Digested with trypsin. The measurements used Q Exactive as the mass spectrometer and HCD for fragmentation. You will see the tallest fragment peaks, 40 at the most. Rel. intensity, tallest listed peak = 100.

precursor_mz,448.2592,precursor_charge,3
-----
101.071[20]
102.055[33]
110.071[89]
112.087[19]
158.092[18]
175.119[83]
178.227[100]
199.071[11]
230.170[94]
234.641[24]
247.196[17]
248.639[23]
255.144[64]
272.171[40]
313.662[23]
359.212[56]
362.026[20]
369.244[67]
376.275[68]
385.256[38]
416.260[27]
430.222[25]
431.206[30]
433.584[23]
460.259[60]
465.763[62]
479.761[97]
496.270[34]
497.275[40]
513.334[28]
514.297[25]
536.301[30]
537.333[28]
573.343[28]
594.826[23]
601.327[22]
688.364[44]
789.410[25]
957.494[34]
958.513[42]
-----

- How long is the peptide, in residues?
  Length: 10 residues.

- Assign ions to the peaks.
  102.055 -> imm(E) | 112.087 -> imm(R-NH3) | 158.092 -> y1-NH3 | 175.119 -> y1 | 230.170 -> tag ion | 255.144 -> y2-NH3 | 272.171 -> y2 | 385.256 -> y3 | 479.761 -> b7++ | 497.275 -> y4-NH3 | 514.297 -> y4 | 536.301 -> b8++ | 537.333 -> b3-NH3 | 601.327 -> y5 | 688.364 -> y6 | 789.410 -> y7 | 957.494 -> y9 | 958.513 -> b7

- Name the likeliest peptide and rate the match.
  (+229.16)-RPATSSELPR (firm, 99%)

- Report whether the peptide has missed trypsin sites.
  There are none.

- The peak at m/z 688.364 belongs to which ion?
  The peak at m/z 688.364 is assigned to y6, which represents the last 6 residues (SSELPR), charge 1+.

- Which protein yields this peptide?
  RING finger protein 37 (Ubox5, Q3T1H9), residues 465 to 474.